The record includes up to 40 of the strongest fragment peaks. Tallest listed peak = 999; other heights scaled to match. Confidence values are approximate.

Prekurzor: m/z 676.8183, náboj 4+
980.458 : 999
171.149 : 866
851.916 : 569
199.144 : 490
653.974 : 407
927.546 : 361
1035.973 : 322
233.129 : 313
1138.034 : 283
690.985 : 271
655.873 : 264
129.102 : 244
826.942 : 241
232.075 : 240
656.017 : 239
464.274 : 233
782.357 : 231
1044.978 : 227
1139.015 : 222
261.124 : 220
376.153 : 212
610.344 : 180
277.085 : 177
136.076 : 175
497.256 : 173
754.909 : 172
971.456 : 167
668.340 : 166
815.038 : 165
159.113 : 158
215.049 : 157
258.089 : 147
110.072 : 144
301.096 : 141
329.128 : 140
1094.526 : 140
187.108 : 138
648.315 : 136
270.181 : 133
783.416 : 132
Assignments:
* 851.916 = y14++
* 980.458 = y16++ +PC(+57.02)
* 653.974 = y16+++
* 1044.978 = y17++ +E
* 1138.034 = y19++ +SV
* 199.144 = b2 +VV
* 270.181 = b3 +A
* 129.102 = y1-H2O
* 971.456 = y16-H2O++
* 1035.973 = y17-H2O++
* 171.149 = a2
* 159.113 = internal SV-CO
* 187.108 = internal SV
* 232.075 = internal AC(+57.02)
* 258.089 = internal PC(+57.02)
* 110.072 = immonium H
* 136.076 = immonium Y
Suggested sequence: VVAC(+57.02)SVEPC(+57.02)PHTVDC(+57.02)YISRPTEK
Estimated confidence: fairly confident
Formula: C114H182N32O38S3
Precursor mass error: -0.5 ppm
Bond coverage: 6 of 22
Precursor neutral mass: 2703.244 Da

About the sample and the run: Acquired with HCD fragmentation. No biological sample was used; the peptides were synthesised.